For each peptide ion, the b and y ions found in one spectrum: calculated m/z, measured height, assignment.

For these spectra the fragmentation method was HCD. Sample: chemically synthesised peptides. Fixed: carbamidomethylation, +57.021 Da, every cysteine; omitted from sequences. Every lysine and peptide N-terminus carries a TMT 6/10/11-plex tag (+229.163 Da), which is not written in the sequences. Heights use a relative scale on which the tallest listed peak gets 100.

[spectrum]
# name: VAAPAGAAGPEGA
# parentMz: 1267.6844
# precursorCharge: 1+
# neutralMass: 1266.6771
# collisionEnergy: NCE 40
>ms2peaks
276.12; 1 "y3+"
329.24; 73 "b1+"
373.17; 9 "y4+"
400.28; 100 "b2+"
430.19; 5 "y5+"
471.31; 63 "b3+"
501.23; 1 "y6+"
568.37; 5 "b4+"
639.40; 9 "b5+"
696.42; 15 "b6+"
767.46; 8 "b7+"
838.50; 2 "b8+"
895.52; 1 "b9+"

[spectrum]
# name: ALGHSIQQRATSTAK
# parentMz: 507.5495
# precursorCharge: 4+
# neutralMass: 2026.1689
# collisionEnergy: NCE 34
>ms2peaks
274.68; 2 "y3++"
301.21; 5 "b1+"
304.69; 55 "b4++"
348.21; 60 "b5++"
376.28; 78 "y1+"
404.75; 3 "b6++"
407.57; 3 "b9+++"
414.29; 9 "b2+"
431.25; 3 "b10+++"
447.31; 29 "y2+"
464.94; 5 "b11+++"
468.78; 7 "b7++"
471.31; 84 "b3+"
482.29; 7 "y7++"
493.95; 5 "b12+++"
519.63; 7 "y12+++"
527.63; 3 "b13+++"
546.32; 21 "y8++"
548.36; 12 "y3+"
608.37; 10 "b4+"
610.35; 98 "y9++"
610.86; 60 "b9++"
635.39; 7 "y4+"
666.89; 59 "y10++"
695.40; 5 "b5+"
696.90; 3 "b11++"
710.41; 100 "y11++"
736.44; 5 "y5+"
740.42; 5 "b12++"
807.48; 3 "y6+"
808.49; 2 "b6+"

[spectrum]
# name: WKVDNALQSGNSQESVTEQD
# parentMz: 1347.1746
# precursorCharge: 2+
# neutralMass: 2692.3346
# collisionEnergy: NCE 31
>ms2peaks
262.10; 36 "y2+"
492.19; 14 "y4+"
773.51; 19 "b2+"
836.46; 33 "b11++"
879.98; 34 "b12++"
944.01; 49 "b13++"
987.60; 81 "b4+"
1008.53; 100 "b14++"
1052.05; 71 "b15++"
1101.58; 56 "b16++"
1172.68; 43 "b6+"
1216.63; 37 "b18++"
1280.66; 21 "b19++"
1285.77; 56 "b7+"
1413.83; 48 "b8+"
1500.86; 15 "b9+"